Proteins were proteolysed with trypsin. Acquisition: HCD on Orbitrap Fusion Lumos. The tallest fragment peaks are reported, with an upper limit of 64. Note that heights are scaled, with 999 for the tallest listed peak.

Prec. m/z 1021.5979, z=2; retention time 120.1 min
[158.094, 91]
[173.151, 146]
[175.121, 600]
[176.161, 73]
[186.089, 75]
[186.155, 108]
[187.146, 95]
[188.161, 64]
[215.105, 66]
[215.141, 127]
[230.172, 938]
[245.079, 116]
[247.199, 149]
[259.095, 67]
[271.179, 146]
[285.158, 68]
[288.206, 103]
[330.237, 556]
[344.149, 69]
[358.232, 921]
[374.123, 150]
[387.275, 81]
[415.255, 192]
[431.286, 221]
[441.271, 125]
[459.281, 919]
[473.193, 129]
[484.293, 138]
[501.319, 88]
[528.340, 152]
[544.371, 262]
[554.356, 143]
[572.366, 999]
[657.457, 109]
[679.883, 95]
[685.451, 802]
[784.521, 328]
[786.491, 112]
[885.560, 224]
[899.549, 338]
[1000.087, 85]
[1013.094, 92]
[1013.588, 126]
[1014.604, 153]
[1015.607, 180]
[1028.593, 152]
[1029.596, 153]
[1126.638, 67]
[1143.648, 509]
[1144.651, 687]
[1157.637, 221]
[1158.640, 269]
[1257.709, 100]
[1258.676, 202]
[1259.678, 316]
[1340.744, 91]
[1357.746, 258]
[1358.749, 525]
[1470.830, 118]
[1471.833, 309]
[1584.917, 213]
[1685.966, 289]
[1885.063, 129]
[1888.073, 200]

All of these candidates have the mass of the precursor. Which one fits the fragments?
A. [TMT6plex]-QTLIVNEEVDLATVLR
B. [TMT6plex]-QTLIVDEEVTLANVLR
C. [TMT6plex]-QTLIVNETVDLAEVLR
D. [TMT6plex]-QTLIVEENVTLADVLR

[TMT6plex]-QTLIVDEEVTLANVLR, listed as B. Matched b and y ion counts: 11 for A, 19 for B, 11 for C and 11 for D.

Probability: 0.99
Annotated peaks:
158.094 → y1-NH3
175.121 → y1
186.089 → internal-AN
187.146 → internal-TL-CO
215.105 → internal-VD
215.141 → internal-TL
230.172 → cleaved tag
245.079 → internal-DE
259.095 → internal-EE
271.179 → y2-NH3
285.158 → internal-ANV
288.206 → y2
330.237 → a1
344.149 → internal-VDE
358.232 → b1
374.123 → internal-DEE
387.275 → y3
431.286 → a2
441.271 → b2-H2O
459.281 → b2
473.193 → internal-VDEE
484.293 → y4-NH3
501.319 → y4
544.371 → a3
554.356 → b3-H2O
572.366 → b3
657.457 → a4
685.451 → b4
784.521 → b5
786.491 → y7
885.560 → y8
899.549 → b6
1013.094 → p-NH3(2+)
1013.588 → p-NH3(2+) M+1
1014.604 → y9
1015.607 → y9 M+1
1028.593 → b7
1029.596 → b7 M+1
1143.648 → y10
1144.651 → y10 M+1
1157.637 → b8
1158.640 → b8 M+1
1258.676 → y11
1357.746 → b10
1470.830 → b11